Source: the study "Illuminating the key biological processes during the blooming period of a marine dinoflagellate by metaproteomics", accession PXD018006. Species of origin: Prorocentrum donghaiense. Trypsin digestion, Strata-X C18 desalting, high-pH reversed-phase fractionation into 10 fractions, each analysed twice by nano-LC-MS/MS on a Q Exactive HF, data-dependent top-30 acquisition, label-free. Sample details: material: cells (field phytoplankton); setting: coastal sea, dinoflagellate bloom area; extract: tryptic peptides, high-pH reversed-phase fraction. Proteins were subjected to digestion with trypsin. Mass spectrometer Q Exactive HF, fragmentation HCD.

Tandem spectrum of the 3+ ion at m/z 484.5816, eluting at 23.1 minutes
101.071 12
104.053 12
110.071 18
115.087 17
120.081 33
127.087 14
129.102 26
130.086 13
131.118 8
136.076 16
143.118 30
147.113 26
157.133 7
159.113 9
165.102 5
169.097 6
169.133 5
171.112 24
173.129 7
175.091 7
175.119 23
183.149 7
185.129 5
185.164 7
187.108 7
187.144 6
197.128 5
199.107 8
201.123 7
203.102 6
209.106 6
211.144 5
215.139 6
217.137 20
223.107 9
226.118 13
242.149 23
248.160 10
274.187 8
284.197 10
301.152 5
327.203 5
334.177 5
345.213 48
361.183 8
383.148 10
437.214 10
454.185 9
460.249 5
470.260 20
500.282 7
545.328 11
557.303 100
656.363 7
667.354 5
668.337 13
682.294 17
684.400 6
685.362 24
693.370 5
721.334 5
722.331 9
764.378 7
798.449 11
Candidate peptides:
  NMHALDPQSIPTK - 99%
Modified residues: none; Calculated monoisotopic mass: 1450.7238 Da; Cleavages seen: 7 of 12; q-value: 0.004; Stretches of unproven order: N1-H3, L5-D6, P7-Q8, S9-I10
Labelled peaks: 147.113 (y1), 248.160 (y2), 345.213 (y3), 545.328 (y5), 383.148 (b3), 454.185 (b4), 682.294 (b6), 129.102 (y1-H2O), 130.086 (y1-NH3), 327.203 (y3-H2O), 656.363 (y6-NH3), 437.214 (internal HALD), 101.071 (imm Q), 104.053 (imm M), 110.071 (imm H)